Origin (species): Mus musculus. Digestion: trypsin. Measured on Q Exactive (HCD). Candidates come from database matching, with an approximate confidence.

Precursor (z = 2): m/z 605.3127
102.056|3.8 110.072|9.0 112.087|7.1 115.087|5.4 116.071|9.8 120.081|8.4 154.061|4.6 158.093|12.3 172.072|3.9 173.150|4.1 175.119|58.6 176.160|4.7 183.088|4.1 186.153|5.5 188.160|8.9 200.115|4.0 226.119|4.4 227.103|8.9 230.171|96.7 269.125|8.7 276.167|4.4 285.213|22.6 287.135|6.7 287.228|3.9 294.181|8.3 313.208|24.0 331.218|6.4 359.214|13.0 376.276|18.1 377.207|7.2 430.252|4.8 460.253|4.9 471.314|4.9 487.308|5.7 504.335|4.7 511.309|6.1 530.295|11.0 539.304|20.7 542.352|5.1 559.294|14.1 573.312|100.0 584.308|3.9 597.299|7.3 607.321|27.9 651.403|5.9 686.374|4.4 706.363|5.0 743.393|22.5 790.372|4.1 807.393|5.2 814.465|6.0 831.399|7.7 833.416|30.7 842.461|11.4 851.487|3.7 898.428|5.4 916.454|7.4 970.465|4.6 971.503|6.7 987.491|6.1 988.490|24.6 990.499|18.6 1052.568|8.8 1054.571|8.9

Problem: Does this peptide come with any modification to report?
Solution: Reportable modification: yes; a TMT 6/10/11-plex tag on the N-terminus and oxidation on M1.

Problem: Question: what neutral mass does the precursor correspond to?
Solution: 1208.611 Da = 2 × (m/z − 1.00728).

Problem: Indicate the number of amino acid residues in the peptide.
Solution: A total of 8 residues.

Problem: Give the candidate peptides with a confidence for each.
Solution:
1. [TMT6plex]-M[Oxidation]PEFGVER - 99%

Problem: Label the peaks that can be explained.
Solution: 102.056 -> imm E | 112.087 -> imm R-17 | 120.081 -> imm F | 158.093 -> y1-17 | 175.119 -> y1 | 230.171 -> whole tag | 287.135 -> y2-17 | 377.207 -> b1 | 460.253 -> y4 | 539.304 -> b3-64 | 573.312 -> prec-64^2+ | 607.321 -> y5 | 686.374 -> b4-64 | 743.393 -> b5-64 | 807.393 -> b5 | 833.416 -> y7 | 842.461 -> b6-64 | 971.503 -> b7-64

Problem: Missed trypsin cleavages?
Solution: Zero.

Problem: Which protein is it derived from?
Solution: Evolutionarily conserved signaling intermediate in Toll pathway, mitochondrial (Ecsit, Q9QZH6), residues 117 to 124.

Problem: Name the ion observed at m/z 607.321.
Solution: The m/z 607.321 peak is y5, meaning the last 5 residues (FGVER), charge 1+.

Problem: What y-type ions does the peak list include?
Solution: y1, y4, y5 and y7.